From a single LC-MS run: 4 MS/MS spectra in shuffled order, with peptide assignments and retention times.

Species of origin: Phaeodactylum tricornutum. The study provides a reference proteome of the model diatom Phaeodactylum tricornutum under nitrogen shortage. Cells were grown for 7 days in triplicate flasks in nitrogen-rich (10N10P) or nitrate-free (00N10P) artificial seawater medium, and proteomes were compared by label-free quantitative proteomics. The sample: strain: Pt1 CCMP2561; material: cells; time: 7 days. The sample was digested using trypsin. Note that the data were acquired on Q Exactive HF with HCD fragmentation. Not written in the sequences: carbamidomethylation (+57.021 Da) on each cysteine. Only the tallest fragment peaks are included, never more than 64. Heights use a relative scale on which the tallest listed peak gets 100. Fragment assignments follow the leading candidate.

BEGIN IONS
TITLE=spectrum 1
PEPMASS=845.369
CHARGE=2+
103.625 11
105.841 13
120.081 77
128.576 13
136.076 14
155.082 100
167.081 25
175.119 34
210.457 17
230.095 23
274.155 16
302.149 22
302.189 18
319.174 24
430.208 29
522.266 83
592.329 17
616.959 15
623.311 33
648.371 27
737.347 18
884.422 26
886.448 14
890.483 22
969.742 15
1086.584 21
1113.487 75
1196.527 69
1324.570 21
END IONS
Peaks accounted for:
  175.119 y1
  522.266 y4
  623.311 y5
  737.347 y6
  884.422 y7
  1113.487 y10
  155.082 b2
  302.149 b3
  430.208 b4
  1196.527 y11-CH4SO
  274.155 a3
  120.081 F immonium
  136.076 Y immonium
Shortlist: {"PGFQM[+15.9949]GGDFNTPSYR": 0.99}
Recorded at 42.7 min

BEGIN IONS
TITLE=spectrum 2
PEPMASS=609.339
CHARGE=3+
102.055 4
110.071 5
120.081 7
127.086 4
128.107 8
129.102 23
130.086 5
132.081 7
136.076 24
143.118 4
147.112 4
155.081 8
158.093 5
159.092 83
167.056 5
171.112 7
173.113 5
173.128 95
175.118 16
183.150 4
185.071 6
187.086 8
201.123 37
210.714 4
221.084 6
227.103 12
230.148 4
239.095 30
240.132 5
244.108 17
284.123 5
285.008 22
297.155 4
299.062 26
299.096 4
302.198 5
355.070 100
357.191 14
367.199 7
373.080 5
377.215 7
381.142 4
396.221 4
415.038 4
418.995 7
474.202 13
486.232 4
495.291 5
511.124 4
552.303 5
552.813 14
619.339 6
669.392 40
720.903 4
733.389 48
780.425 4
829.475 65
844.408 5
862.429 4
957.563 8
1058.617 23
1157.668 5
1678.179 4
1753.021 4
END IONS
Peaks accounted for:
  175.118 y1
  377.215 y3
  619.339 y5
  829.475 y7
  957.563 y8
  1058.617 y9
  720.903 y13^2
  201.123 b2
  158.093 y1-NH3
  173.128 a2
  284.123 internal-GPE
  102.055 E immonium
Shortlist: {"SLANGPEVTKPLLETTR": 0.99}
Recorded at 46.6 min

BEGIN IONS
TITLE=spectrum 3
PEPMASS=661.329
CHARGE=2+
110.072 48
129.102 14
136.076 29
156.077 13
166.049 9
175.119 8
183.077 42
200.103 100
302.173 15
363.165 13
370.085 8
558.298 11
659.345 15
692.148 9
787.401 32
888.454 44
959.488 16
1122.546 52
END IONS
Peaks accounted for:
  175.119 y1
  558.298 y5
  659.345 y6
  787.401 y7
  888.454 y8
  959.488 y9
  1122.546 y10
  200.103 b2
  363.165 b3
  183.077 b2-NH3
  136.076 Y immonium
Shortlist: {"AQYATQTANTPR": 0.99}
Recorded at 13.6 min

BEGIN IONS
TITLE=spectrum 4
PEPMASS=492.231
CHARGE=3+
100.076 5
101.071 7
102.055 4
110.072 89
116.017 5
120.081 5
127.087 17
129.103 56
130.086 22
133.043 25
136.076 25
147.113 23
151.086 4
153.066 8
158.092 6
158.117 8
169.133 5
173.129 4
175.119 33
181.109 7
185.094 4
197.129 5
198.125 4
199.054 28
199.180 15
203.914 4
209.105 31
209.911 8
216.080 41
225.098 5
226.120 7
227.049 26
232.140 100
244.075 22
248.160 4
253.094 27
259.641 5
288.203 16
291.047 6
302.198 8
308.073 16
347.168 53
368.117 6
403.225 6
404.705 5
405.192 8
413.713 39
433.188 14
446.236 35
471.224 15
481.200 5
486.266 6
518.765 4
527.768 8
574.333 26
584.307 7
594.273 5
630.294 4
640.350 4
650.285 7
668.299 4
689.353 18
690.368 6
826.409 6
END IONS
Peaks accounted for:
  175.119 y1
  232.140 y2
  347.168 y3
  446.236 y4
  574.333 y5
  689.353 y6
  826.409 y7
  413.713 y7^2
  471.224 y8^2
  527.768 y9^2
  584.307 y10^2
  308.073 b2
  158.092 y1-NH3
  404.705 y7-H2O^2
  518.765 y9-H2O^2
  244.075 b2-CH4SO
  133.043 a1
  225.098 internal-DH-CO
  253.094 internal-DH
  368.117 internal-DHD
  110.072 H immonium
Shortlist: {"CM[+15.9949]IIDHDKVN[+0.9840]GR": 0.99}
Recorded at 13.8 min